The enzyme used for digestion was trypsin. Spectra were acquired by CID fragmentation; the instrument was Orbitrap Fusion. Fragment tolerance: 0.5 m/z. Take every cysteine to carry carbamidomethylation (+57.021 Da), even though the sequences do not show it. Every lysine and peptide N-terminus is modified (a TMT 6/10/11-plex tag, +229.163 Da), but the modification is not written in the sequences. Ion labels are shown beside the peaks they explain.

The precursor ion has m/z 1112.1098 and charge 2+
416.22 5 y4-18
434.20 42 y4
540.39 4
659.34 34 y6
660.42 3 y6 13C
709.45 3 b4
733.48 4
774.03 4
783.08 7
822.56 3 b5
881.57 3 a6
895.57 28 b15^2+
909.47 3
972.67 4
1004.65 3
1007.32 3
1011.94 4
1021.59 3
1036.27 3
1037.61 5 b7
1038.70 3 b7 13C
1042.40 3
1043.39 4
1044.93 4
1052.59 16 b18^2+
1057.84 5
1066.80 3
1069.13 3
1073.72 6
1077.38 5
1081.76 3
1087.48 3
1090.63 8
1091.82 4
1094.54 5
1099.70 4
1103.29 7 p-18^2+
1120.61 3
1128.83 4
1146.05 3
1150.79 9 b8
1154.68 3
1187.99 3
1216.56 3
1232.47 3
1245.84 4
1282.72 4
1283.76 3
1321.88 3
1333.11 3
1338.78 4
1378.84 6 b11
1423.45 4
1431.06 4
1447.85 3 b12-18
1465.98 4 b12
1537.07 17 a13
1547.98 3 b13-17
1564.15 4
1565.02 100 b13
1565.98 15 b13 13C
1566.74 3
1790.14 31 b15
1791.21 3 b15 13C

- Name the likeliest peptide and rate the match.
  LRPLLSQLGGNSVPQPGCT - very high